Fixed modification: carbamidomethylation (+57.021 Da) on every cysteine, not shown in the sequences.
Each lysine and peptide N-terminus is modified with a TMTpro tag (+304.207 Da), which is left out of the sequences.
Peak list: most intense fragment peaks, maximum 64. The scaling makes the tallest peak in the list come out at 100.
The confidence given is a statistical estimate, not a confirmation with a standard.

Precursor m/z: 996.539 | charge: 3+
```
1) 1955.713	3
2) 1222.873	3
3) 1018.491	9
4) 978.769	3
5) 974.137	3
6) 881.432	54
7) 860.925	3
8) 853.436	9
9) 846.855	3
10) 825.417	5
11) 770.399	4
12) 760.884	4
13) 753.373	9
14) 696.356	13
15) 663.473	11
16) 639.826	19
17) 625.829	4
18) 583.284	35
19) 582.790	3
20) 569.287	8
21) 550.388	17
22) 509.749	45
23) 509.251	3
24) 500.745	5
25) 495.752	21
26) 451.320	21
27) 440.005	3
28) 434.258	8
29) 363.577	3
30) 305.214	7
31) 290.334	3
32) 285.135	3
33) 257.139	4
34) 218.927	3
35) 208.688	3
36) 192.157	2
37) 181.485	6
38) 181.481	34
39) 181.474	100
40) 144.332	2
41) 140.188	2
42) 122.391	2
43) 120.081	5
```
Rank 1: EFN[Deamidated]GQHFILEEAITGDFALVK 0.98
Formula: C126[13C]14H213N27[15N]4O40; Calculated mass: 2986.5937 Da; Share of listed intensity explained: 56%; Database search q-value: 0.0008; Precursor neutral mass: 2986.595 Da
Peak labels:
- 120.08: imm. F
- 257.14: internal HF-CO
- 285.14: internal HF
- 305.21: intact tag
- 434.26: b1
- 451.32: y1
- 500.75: b6-H2O^2
- 509.75: b6^2
- 550.39: y2
- 583.28: b7^2
- 639.83: b8^2
- 663.47: y3
- 696.36: b3
- 753.37: b4
- 760.88: b10^2
- 825.42: b11^2
- 853.44: a5
- 860.93: b12^2
- 881.43: b5
- 1018.49: b6

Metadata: Organisms in this study: Homo sapiens and Mus musculus. Urea lysis, reduction and alkylation, methanol-chloroform precipitation, Lys-C/trypsin digestion, TMTpro 16-plex labelling, high-pH reverse-phase fractionation into 20 pooled fractions, LC-MS/MS on an Orbitrap Eclipse. Protein digestion was performed with trypsin. Mass spectrometer: Orbitrap Eclipse. Fragmentation method: HCD.